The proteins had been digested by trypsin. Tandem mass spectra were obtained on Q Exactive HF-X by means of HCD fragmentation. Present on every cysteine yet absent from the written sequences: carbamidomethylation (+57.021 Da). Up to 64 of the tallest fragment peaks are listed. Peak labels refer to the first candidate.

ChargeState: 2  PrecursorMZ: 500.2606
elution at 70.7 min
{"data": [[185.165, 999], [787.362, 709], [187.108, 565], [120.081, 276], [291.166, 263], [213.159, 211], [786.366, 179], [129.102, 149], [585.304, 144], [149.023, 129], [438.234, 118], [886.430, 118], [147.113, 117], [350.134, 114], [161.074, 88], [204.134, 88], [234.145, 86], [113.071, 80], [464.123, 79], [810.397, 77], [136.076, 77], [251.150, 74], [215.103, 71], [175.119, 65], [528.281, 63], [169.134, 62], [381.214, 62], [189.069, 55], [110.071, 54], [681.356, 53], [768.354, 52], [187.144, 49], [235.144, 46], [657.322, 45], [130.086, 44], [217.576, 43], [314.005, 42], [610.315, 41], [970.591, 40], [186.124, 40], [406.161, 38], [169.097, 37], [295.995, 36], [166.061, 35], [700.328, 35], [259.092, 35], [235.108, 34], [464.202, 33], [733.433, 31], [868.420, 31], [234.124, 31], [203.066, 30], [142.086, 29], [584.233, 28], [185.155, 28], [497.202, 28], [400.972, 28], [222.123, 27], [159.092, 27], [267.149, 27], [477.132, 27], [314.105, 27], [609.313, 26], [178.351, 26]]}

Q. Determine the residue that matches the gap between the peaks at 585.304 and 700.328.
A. Peak-to-peak difference 115.024; matches aspartate (D), residue mass 115.027.

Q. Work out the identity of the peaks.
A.
y1 +K: 147.113
y2 +G: 204.134
y3 +S: 291.166
y4 +F: 438.234
y5 +F: 585.304
y6 +D: 700.328
y7 +S: 787.362
y8 +V: 886.430
b2 +LV: 213.159
y1-H2O: 129.102
y1-NH3: 130.086
y2-H2O: 186.124
y2-NH3: 187.108
y8-H2O: 868.420
a2: 185.165
internal SD: 203.066
internal FS: 235.108
internal SDF: 350.134
internal SDFF: 497.202
imm. F: 120.081

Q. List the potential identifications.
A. LVSDFFSGK
Confidence in the match: very strong

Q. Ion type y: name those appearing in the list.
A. y1, y2, y3, y4, y5, y6, y7 and y8.

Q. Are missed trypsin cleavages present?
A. No site was missed.